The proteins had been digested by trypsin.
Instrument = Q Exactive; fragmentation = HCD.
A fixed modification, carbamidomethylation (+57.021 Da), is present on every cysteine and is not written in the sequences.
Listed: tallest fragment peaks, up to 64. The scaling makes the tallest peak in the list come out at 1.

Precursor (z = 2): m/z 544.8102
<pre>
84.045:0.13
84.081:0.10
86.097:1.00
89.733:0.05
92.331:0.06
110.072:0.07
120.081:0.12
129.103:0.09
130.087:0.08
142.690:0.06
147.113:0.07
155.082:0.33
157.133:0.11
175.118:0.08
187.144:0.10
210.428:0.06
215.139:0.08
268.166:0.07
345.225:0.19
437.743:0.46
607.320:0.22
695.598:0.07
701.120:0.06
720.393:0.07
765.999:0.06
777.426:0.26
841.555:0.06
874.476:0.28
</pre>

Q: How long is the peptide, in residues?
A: The peptide has 10 residues.

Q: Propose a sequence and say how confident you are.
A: {"LTPGLFDLGR": "99%"}

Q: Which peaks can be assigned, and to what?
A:
L/I immonium	86.097
F immonium	120.081
internal PG	155.082
y1	175.118
a2	187.144
b2	215.139
internal PGL	268.166
y3	345.225
y8(2+)	437.743
y5	607.320
y7	777.426
y8	874.476

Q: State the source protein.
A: Transient receptor potential cation channel subfamily M member 4 (Trpm4, Q7TN37), residues 879 to 888.

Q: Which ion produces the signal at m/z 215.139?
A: The annotation at m/z 215.139 is b2, which stands for the first 2 residues (LT), charge 1+.

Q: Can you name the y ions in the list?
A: y1, y3, y5, y7 and y8.

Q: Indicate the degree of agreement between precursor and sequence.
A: We calculate m/z 544.8086, so the error is +3.0 ppm.